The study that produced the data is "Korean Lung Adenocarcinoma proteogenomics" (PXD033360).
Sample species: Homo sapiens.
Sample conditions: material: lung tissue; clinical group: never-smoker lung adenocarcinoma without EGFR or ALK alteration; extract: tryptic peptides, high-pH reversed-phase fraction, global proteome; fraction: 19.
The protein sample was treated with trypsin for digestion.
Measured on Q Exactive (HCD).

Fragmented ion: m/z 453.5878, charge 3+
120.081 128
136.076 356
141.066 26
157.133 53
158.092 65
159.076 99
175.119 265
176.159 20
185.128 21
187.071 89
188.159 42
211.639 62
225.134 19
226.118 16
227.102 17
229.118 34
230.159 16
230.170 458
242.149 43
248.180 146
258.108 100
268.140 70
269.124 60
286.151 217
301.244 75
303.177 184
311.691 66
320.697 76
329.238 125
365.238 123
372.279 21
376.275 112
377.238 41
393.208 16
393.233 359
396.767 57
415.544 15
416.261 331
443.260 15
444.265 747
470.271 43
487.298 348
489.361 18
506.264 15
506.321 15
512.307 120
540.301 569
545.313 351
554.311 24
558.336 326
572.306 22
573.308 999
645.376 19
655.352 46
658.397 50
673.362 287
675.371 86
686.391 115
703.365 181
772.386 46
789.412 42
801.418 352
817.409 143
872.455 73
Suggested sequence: [TMT6plex]-VDEIDAAIQR 0.99
Calculated mass: 1357.7404 Da; Error: +0.8 ppm; Explained intensity: 65%; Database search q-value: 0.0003; Protein: Microtubule-actin cross-linking factor 1, isoforms 6/7 (MACF1, O94854); Position in protein: 1790-1799; Protein's organism: Homo sapiens; Order not shown by the fragments: none
Annotation:
157.13,int AI-CO
158.09,y1-NH3
159.08,int DA-CO
175.12,y1
185.13,int AI
187.07,int DA
229.12,int ID
230.17,whole tag
242.15,int IQ
258.11,int DAA
286.15,y2-NH3
301.24,a1
303.18,y2
329.24,b1
416.26,y3
444.27,b2
470.27,y4-NH3
487.30,y4
545.31,a3
558.34,y5
573.31,b3
655.35,y6-H2O
658.40,a4
673.36,y6
686.39,b4
801.42,b5
872.46,b6